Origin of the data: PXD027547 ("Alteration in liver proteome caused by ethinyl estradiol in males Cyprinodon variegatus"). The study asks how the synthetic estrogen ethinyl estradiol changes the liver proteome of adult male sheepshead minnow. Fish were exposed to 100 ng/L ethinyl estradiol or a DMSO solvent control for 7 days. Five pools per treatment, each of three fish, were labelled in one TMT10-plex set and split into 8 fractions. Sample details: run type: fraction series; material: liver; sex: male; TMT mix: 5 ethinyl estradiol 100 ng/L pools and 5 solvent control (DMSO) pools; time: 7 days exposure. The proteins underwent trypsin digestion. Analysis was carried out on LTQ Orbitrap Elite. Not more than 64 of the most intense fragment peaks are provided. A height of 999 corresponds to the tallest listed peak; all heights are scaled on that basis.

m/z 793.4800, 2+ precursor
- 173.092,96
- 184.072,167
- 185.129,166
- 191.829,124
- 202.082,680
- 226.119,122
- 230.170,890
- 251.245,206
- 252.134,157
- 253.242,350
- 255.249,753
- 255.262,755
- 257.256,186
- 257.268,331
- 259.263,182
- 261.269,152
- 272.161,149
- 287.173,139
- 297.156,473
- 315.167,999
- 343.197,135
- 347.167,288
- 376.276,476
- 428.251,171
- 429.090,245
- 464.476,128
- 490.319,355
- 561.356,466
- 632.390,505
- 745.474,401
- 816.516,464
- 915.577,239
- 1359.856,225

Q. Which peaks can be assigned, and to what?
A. int(AT) 173.09; b2-H2O+ 184.07; int(LA) 185.13; b2+ 202.08; tag ion 230.17; int(TAV) 272.16; a3+ 287.17; b3-H2O+ 297.16; b3+ 315.17; int(ATAV) 343.20; y1+ 376.28; b4+ 428.25; y2+ 490.32; y3+ 561.36; y4+ 632.39; y5+ 745.47; y6+ 816.52; y7+ 915.58

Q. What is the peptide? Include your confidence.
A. {"NSLLATAVALAANK(tmt)": "99%"}

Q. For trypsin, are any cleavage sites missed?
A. The peptide contains none.